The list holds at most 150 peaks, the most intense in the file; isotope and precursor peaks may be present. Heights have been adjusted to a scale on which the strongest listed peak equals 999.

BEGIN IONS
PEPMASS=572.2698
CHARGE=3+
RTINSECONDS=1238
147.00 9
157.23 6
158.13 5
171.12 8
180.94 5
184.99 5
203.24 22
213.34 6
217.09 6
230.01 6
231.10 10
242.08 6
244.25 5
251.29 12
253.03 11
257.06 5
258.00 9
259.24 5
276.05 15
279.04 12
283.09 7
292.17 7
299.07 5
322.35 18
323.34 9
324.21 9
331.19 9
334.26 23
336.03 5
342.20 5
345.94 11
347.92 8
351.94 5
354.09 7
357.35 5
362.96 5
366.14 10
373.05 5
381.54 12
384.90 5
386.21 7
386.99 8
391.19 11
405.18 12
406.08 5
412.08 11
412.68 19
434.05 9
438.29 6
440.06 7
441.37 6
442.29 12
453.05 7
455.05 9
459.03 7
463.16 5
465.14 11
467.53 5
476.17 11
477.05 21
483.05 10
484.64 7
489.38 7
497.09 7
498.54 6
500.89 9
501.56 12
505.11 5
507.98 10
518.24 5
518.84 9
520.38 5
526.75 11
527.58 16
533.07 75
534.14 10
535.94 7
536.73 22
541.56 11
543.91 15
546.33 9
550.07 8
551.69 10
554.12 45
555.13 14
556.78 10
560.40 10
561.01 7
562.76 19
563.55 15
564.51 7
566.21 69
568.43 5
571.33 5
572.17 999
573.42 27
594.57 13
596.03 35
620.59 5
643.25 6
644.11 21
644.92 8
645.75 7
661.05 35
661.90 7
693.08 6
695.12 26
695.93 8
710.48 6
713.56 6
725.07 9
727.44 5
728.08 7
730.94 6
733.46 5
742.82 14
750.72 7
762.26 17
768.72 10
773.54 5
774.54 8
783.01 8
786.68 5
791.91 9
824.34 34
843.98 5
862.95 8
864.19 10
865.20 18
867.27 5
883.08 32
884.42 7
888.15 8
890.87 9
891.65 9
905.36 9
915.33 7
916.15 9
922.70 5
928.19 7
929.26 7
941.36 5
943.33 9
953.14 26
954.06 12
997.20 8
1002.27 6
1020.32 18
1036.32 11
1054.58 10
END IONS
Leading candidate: MVDHIVEETQGAEEK [99%]
Modifications: none; Precursor mass error: -0.2 ppm; Cleavages seen: 13 of 14; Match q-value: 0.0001; Residues the ladder does not order: M1-V2
Ion assignments: 147.00 [y1], 276.05 [y2], 345.94 [b3], 381.54 [y7++], 405.18 [y3], 412.68 [b7++], 476.17 [y4], 477.05 [b8++], 483.05 [b4], 527.58 [b9++], 533.07 [y5], 534.14 [y5 isotope], 560.40 [y10++], 566.21 [prec-H2O+++], 596.03 [b5], 661.05 [y6], 661.90 [y6 isotope], 695.12 [b6], 695.93 [b6 isotope], 742.82 [y13++], 762.26 [y7], 824.34 [b7], 953.14 [b8], 954.06 [b8 isotope], 1020.32 [y9]

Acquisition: The digestion used trypsin. Fragmentation: HCD; instrument: Orbitrap Fusion Lumos. Fragment m/z values are accurate only to about 0.5.